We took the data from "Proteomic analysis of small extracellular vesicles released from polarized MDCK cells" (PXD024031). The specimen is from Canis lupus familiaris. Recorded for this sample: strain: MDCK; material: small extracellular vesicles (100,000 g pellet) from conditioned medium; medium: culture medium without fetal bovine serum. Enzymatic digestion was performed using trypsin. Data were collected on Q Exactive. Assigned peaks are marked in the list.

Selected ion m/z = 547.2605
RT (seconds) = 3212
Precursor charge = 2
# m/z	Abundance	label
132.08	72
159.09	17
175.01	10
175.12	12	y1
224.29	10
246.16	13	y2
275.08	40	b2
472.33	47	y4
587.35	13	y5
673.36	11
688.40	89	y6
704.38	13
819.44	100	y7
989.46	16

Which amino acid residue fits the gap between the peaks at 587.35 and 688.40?
The gap is 101.05, which matches threonine (T), residue mass 101.05.

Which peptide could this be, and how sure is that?
NC(cam)MTDLLAR - secure

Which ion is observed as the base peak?
The peak at m/z 819.44 comes from y7, that is, the last 7 residues (MTDLLAR), charge 1+.

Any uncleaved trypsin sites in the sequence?
It has none.

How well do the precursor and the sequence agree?
Taking 547.2601 as the calculated m/z, the error equals +0.8 ppm.